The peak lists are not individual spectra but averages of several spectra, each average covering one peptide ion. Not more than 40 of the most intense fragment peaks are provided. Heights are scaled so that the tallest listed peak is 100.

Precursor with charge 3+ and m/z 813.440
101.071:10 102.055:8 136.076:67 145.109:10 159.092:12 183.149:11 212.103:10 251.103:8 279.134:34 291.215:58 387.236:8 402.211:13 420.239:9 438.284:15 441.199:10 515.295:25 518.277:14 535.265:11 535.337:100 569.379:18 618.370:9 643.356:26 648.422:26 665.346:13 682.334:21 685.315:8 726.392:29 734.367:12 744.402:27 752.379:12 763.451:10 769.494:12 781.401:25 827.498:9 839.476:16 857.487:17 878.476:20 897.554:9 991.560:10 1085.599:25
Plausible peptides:
1) [iTRAQ4plex]-QEIQTILDYAQIDDLPFK[iTRAQ4plex]: 99%
Molecular formula: C106[13C]6H176N24[15N]2O34
Bonds covered: 13 of 17
Peak identities:
- 291.22: y(1)
- 438.28: y(2)
- 535.34: y(3)
- 648.42: y(4)
- 763.45: y(5)
- 878.48: y(6)
- 991.56: y(7)
- 402.21: b(2)
- 515.30: b(3)
- 643.36: b(4)
- 744.40: b(5)
- 857.49: b(6)
- 1085.60: b(8)
- 726.39: b(5)-H2O
- 839.48: b(6)-H2O
- 441.20: internal DDLP
- 101.07: imm. Q
- 102.06: imm. E
- 136.08: imm. Y
- 145.11: cleaved tag

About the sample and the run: The biological source of the sample is Plasmodium falciparum. Precursors were fragmented using HCD.